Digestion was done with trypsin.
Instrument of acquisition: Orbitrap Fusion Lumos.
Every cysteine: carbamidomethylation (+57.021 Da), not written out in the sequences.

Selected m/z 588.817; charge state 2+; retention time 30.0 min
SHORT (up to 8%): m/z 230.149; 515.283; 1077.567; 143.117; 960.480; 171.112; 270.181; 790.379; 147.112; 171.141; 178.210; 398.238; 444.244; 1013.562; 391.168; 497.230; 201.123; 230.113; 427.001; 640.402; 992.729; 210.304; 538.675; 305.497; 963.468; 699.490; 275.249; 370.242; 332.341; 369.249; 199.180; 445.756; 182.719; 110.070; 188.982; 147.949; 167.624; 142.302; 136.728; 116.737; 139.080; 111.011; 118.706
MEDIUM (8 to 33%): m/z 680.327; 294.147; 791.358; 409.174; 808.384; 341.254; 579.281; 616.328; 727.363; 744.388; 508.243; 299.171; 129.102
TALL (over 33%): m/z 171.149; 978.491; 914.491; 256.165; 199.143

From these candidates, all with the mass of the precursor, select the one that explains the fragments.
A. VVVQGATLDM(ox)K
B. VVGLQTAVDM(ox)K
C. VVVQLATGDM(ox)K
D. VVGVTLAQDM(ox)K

Option B: VVGLQTAVDM(ox)K. b and y ions with a match: 6 for A, 12 for B, 6 for C and 8 for D.

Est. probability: 0.99
Interpreted peaks: y1-18 129.10, internal GL-28 143.12, y1 147.11, internal GL 171.11, a2 171.15, b2 199.14, internal QT 230.11, y2-64 230.15, b3 256.17, internal VGL 270.18, y2 294.15, internal GLQ 299.17, a4 341.25, b4 369.25, y3-18 391.17, internal VGLQ 398.24, y3 409.17, y4-64 444.24, y4 508.24, y5-64 515.28, y5 579.28, y6-64 616.33, y6 680.33, y7-64 744.39, y7-18 790.38, y7-17 791.36, y7 808.38, y9-64 914.49, y9-18 960.48, y9 978.49, y10-64 1013.56, y10 1077.57